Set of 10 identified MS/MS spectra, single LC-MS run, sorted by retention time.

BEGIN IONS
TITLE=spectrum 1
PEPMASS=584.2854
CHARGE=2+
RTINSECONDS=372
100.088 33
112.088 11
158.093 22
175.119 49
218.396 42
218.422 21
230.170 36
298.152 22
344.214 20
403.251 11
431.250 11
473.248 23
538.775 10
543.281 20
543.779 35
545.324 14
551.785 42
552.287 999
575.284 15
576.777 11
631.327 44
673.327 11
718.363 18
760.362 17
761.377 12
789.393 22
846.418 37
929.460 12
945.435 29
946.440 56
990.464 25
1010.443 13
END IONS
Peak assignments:
y1 +R	175.12
b1 +[+229.1629]-N	344.21
b2 +S	431.25
b4 +AE	631.33
b5 +S	718.36
b6 +A	789.39
b7 +G	846.42
y1-NH3	158.09
y5-CH4SO	473.25
y7-CH4SO	673.33
y8-CH4SO	760.36
b8-CH4SO	929.46
a2	403.25
prec-CH4SO^2	552.29
prec-H2O^2	575.28
imm. R-NH3	112.09
cleaved tag	230.17
Suggested sequence: [+229.1629]-NSAESAGM[+15.9949]R (prob. 0.90)
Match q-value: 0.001; Measured neutral mass: 1166.556 Da; Order not shown by the fragments: A3-E4

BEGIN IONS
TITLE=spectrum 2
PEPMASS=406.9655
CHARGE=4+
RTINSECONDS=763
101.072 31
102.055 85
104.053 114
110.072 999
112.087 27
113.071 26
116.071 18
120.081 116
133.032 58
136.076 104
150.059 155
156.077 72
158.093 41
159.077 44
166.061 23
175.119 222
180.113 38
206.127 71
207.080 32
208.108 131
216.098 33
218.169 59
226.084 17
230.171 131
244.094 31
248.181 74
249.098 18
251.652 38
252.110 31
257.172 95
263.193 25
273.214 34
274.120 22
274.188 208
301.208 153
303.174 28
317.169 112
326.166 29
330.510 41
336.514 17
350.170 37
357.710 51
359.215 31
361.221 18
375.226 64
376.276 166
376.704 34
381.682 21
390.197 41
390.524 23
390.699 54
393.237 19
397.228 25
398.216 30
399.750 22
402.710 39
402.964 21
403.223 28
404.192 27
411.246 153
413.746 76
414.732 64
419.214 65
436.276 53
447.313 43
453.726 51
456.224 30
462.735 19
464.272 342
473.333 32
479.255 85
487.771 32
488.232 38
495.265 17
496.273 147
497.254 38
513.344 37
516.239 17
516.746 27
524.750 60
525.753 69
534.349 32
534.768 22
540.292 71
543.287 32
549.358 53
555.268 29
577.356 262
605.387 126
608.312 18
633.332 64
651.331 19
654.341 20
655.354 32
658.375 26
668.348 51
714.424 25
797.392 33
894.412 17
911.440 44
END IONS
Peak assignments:
y1 +R	175.12
y2 +V	274.19
y3 +H	411.25
y3^2	206.13
y4 +E	540.29
y5 +Q	668.35
y6 +E	797.39
y7 +N	911.44
y7^2	456.22
y8^2 +H	524.75
y8^3	350.17
b1 +[+229.1629]-A	301.21
b2 +Y	464.27
b3 +L	577.36
b4 +H	714.42
b4^2	357.71
b5^2 +N	414.73
b6^2 +E	479.26
b7^2 +Q	543.29
y1-NH3	158.09
y3-H2O	393.24
y5-NH3^2	326.17
y6-H2O^2	390.20
y7-NH3	894.41
y8-NH3^2	516.24
b7-NH3^2	534.77
a1	273.21
a2	436.28
a3	549.36
prec-NH3^4	402.71
internal-NE-CO	216.10
internal-NE-H2O	226.08
internal-NE	244.09
internal-HN	252.11
imm. Q	101.07
imm. E	102.06
imm. H	110.07
imm. R-NH3	112.09
imm. Y	136.08
cleaved tag	230.17
prec-NH3^4 iso1	402.96
Suggested sequence: [+229.1629]-AYLHNEQEHVR (prob. 0.99)
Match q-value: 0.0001; Measured neutral mass: 1623.833 Da; Order not shown by the fragments: none

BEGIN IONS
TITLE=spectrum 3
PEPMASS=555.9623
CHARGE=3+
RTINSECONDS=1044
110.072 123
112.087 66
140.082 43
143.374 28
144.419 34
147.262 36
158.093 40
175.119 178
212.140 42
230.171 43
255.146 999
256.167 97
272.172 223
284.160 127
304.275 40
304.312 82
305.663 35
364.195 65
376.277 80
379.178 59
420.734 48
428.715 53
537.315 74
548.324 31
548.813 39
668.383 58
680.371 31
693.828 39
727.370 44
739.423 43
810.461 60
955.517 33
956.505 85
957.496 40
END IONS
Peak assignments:
y1 +K[+229.1629]	376.28
y3 +EY	668.38
y4 +A	739.42
y5 +A	810.46
b3^2 +[+229.1629]-NHE	305.66
b4^2 +M[+15.9949]	379.18
b5^2 +V	428.72
imm. H	110.07
cleaved tag	230.17
Suggested sequence: [+229.1629]-NHEM[+15.9949]VAAEYK[+229.1629] (prob. 0.99)
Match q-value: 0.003; Measured neutral mass: 1664.865 Da; Order not shown by the fragments: N1-E3, E8-Y9

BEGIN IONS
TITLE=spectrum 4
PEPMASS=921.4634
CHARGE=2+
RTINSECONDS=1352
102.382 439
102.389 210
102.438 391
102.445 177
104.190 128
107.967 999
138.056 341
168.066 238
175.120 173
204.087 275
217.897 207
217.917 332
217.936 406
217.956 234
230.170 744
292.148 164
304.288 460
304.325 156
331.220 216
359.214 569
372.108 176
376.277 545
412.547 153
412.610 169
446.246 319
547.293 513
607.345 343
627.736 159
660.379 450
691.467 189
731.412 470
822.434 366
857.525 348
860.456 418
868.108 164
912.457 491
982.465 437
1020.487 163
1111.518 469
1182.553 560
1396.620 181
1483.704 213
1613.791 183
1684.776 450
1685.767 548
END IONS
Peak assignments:
y1 +K[+229.1629]	376.28
y3 +C[+57.0215]A	607.35
y5 +SQ	822.43
y6 +C[+57.0215]	982.47
y7 +E	1111.52
y8 +A	1182.55
y11 +STL	1483.70
b1 +[+229.1629]-E	359.21
b2 +S	446.25
b3 +T	547.29
b4 +L	660.38
b5 +A	731.41
b6 +E	860.46
b7 +C[+57.0215]	1020.49
a1	331.22
prec-H2O^2	912.46
cleaved tag	230.17
Suggested sequence: [+229.1629]-ESTLAEC[+57.0215]SQC[+57.0215]AK[+229.1629] (prob. 0.99)
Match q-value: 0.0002; Measured neutral mass: 1840.912 Da; Order not shown by the fragments: S8-Q9, C10-A11

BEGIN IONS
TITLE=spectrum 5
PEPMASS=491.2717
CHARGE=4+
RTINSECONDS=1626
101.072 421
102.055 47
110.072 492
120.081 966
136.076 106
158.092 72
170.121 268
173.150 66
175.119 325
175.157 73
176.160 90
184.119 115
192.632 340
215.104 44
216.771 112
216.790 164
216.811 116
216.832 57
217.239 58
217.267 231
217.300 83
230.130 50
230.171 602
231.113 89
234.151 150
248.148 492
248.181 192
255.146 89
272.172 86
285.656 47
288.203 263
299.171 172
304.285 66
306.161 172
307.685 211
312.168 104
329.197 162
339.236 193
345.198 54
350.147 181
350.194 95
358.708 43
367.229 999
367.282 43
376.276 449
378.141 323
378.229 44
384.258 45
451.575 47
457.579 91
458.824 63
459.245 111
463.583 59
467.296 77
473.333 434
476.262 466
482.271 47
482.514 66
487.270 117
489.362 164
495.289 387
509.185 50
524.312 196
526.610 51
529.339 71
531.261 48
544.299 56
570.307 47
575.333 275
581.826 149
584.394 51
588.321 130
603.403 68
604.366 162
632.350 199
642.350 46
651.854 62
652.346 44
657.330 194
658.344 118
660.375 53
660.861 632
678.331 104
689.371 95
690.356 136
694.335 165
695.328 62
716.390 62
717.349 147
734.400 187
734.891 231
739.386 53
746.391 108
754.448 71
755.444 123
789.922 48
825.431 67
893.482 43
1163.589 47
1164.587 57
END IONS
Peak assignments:
y1 +R	175.12
y2 +P	272.17
y3 +G	329.20
y4 +F	476.26
y5 +V	575.33
y6 +D	690.36
y7^2 +K[+229.1629]	524.31
y8^2 +D	581.83
y9^2 +T	632.35
y10^2 +G	660.86
y11^2 +F	734.40
b1 +[+229.1629]-H	367.23
b1^2	184.12
b2 +Q	495.29
b2^2	248.15
b3 +F	642.35
b4^2 +G	350.19
y1-NH3	158.09
y2-NH3	255.15
y3-NH3	312.17
y10-H2O^2	651.85
y10-NH3^2	652.35
a1	339.24
a2	467.30
internal-DV	215.10
internal-DK[+229.1629]D	588.32
internal-TDK[+229.1629]D	689.37
imm. Q	101.07
imm. H	110.07
imm. F	120.08
cleaved tag	230.17
Suggested sequence: [+229.1629]-HQFGTDK[+229.1629]DVFGPR (prob. 0.99)
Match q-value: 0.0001; Measured neutral mass: 1961.058 Da; Order not shown by the fragments: none

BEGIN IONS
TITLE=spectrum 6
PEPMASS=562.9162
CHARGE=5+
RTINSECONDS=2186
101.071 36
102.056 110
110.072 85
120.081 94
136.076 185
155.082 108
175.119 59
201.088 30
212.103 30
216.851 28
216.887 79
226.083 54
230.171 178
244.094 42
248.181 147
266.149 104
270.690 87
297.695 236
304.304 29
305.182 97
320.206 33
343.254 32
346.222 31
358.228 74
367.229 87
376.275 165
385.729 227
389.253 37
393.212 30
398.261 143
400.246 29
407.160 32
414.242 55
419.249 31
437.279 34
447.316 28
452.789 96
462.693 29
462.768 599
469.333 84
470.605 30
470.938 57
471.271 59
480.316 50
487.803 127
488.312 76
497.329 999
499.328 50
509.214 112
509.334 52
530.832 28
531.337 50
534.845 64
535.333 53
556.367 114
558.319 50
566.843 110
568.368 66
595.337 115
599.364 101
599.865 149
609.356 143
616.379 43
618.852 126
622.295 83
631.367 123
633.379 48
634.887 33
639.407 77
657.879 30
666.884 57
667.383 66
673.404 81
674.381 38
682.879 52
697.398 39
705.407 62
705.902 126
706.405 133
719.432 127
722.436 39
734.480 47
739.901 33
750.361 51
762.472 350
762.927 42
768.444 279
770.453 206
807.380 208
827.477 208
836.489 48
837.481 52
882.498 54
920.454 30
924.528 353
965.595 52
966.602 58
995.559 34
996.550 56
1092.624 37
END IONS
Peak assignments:
y1 +K[+229.1629]	376.28
y5^2	437.28
y6^2 +T	487.80
y8^2 +DF	618.85
y9^2 +Q	682.88
y10^2 +N	739.90
b4^2	452.79
b5^2 +I	509.33
b6^2 +D	566.84
b7^2 +E	631.37
b8^2 +A	666.88
b8-H2O^2	657.88
imm. Q	101.07
imm. E	102.06
imm. F	120.08
cleaved tag	230.17
b8^2 iso1	667.38
Suggested sequence: [+229.1629]-M[+15.9949]K[+229.1629]GLIDEANQDFTNRINK[+229.1629] (prob. 0.90)
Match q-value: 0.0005; Measured neutral mass: 2809.545 Da; Order not shown by the fragments: M1-L4, D11-F12, N14-N17

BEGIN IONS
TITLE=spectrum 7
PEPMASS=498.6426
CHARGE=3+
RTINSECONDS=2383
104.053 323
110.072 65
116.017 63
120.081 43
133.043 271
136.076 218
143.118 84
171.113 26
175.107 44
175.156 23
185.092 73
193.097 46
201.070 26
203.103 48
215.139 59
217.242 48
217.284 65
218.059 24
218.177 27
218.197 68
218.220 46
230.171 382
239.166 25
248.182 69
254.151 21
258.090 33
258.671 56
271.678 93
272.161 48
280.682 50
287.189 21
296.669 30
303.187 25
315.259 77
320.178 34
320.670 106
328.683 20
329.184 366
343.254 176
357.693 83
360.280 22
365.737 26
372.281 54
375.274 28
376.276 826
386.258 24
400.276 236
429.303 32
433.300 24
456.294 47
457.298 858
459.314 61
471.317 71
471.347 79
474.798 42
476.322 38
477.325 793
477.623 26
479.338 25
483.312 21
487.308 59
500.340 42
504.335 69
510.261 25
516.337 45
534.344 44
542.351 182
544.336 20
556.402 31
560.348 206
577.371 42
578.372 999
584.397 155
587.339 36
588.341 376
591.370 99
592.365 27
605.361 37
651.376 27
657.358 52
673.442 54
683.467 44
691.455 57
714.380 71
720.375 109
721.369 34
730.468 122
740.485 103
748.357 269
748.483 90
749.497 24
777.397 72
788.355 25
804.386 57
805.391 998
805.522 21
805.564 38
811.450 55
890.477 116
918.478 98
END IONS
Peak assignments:
y1 +K[+229.1629]	376.28
y2 +Q	504.34
y3 +S	591.37
y5 +GY	811.45
b1 +[+229.1629]-I	343.25
b2 +Q	471.32
b3 +L	584.40
b4 +V	683.47
b5 +G	740.49
y2-NH3	487.31
a1	315.26
a3	556.40
imm. Y	136.08
cleaved tag	230.17
Suggested sequence: [+229.1629]-IQLVGYSQK[+229.1629] (prob. 0.99)
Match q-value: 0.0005; Measured neutral mass: 1492.906 Da; Order not shown by the fragments: none

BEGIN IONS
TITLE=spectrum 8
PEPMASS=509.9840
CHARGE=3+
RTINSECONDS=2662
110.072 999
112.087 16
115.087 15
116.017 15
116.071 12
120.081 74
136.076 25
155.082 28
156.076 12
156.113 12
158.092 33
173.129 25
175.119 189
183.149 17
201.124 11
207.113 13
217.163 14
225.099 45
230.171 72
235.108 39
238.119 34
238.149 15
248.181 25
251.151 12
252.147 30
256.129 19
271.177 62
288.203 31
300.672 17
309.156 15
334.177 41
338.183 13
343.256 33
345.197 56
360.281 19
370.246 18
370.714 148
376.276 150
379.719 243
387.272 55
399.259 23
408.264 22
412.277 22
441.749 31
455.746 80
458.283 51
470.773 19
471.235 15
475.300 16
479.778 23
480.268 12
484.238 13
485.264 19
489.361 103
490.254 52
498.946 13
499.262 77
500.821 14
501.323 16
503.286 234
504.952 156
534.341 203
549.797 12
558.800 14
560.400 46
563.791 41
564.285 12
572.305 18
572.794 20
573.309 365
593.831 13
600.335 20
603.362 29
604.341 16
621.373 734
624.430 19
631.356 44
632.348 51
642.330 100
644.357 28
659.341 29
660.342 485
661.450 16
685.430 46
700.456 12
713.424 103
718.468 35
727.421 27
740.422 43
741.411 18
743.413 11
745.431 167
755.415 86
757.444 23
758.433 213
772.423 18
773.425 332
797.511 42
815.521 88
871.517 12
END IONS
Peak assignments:
y1 +K[+229.1629]	376.28
y2 +L	489.36
y3 +A	560.40
y4 +T	661.45
y5 +G	718.47
y6 +P	815.52
y6^2	408.26
b1 +[+229.1629]-I	343.26
b2 +C[+57.0215]	503.29
b3 +P	600.34
b4 +L	713.42
y5-H2O	700.46
y6-H2O	797.51
y6-H2O^2	399.26
a4	685.43
cleaved tag	230.17
Suggested sequence: [+229.1629]-IC[+57.0215]PLPGTALK[+229.1629] (prob. 0.90)
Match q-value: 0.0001; Measured neutral mass: 1526.930 Da; Order not shown by the fragments: none
Apparently also in the isolation window: [+229.1629]-DLDSLHSFVLR, 3+, precursor 510.96. Ions: y1 175.12, y2 288.20, y3 387.27, b2 458.28, y4 534.34, b3 573.31, y5 621.37, b4 660.34, y6 758.43, b5 773.43, y7 871.52

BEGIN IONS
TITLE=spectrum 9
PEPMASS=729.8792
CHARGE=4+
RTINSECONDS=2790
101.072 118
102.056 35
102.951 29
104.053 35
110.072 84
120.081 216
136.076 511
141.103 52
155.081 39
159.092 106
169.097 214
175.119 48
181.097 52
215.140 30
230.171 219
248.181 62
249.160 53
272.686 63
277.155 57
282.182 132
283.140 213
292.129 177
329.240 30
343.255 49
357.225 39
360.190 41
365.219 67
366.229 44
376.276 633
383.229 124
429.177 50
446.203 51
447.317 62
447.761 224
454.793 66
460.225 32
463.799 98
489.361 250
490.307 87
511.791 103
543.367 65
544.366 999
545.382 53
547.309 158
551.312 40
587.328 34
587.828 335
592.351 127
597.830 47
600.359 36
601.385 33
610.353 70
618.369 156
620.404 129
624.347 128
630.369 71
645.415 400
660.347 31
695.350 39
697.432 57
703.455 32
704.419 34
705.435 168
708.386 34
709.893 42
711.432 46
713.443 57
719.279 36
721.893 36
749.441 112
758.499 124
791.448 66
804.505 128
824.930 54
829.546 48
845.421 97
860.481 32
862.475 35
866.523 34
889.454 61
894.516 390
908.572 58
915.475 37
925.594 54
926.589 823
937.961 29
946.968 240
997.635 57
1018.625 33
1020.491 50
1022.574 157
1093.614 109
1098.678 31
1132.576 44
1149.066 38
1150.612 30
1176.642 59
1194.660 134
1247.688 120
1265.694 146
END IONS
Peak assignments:
y1 +K[+229.1629]	376.28
y2 +I	489.36
y3 +M	620.40
y4 +E	749.44
b2 +[+229.1629]-DD	460.23
b7^2	587.83
b9^2 +PF	709.89
b11^2 +TE	824.93
b12^2 +E	889.45
b13^2 +D	946.97
b14^2 +F	1020.49
b16^2 +QE	1149.07
y5-NH3	860.48
b13-H2O^2	937.96
imm. Q	101.07
imm. E	102.06
imm. M	104.05
imm. F	120.08
cleaved tag	230.17
Suggested sequence: [+229.1629]-DDQGTAK[+229.1629]PFTEEDFQEMIK[+229.1629] (prob. 0.99)
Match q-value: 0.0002; Measured neutral mass: 2915.488 Da; Order not shown by the fragments: D1-D2, Q3-K7, P8-F9, T10-E11

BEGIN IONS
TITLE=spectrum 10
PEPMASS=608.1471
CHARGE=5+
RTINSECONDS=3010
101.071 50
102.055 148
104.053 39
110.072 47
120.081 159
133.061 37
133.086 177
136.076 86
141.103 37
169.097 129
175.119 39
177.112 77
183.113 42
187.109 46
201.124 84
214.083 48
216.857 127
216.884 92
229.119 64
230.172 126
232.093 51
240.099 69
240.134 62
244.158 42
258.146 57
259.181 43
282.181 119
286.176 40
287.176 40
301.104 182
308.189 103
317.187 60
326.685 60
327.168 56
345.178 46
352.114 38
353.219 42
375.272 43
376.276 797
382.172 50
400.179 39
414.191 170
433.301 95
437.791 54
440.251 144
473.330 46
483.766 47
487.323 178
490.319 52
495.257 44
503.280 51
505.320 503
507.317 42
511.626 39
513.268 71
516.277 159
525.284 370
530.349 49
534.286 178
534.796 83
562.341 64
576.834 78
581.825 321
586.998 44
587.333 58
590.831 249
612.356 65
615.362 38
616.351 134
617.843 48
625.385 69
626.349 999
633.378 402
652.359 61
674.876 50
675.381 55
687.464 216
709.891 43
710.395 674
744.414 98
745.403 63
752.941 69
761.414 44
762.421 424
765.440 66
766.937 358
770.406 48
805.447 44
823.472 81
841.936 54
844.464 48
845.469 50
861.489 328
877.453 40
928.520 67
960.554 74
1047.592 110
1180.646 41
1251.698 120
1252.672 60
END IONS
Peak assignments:
y1 +K[+229.1629]	376.28
y2 +E	505.32
y3 +Q	633.38
y4 +E	762.42
y5 +V	861.49
y6 +V	960.55
y7 +S	1047.59
b4	652.36
b4^2	326.69
b5 +I	765.44
b6^2 +N	440.25
b7^2 +S	483.77
b8^2 +T	534.29
b9 +I	1180.65
b9^2	590.83
b10 +A	1251.70
b10^2	626.35
b11^2 +P	674.88
b12^2 +A	710.40
b13^2 +L	766.94
b14^2 +I	823.47
y2-H2O^2	244.16
y3-H2O	615.36
y3-NH3	616.35
y3-H2O^2	308.19
y4-H2O	744.41
y5-NH3	844.46
b8-H2O^2	525.28
b9-H2O^2	581.83
internal-AP-CO	141.10
internal-AP	169.10
internal-IS-H2O	183.11
internal-SV	187.11
internal-IS	201.12
internal-SSG-H2O	214.08
internal-VE	229.12
internal-SSG	232.09
internal-APA	240.13
internal-SGL	258.15
internal-IAP	282.18
internal-TIA	286.18
internal-ISSG	345.18
internal-IAPA	353.22
imm. Q	101.07
imm. E	102.06
imm. H	110.07
cleaved tag	230.17
b11^2 iso1	675.38
y5-NH3 iso1	845.47
Suggested sequence: [+229.1629]-AVDHINSTIAPALISSGLSVVEQEK[+229.1629] (prob. 0.99)
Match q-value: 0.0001; Measured neutral mass: 3035.699 Da; Order not shown by the fragments: A1-H4, S15-L18

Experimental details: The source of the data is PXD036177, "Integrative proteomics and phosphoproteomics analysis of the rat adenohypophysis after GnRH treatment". The sample was obtained from Rattus norvegicus. Sample details: material: adenohypophysis; multiplexed conditions: negative control and GnRH (gonadorelin) treated. Proteolytic enzyme: trypsin. Fragmentation was carried out by HCD, with Q Exactive HF as the instrument.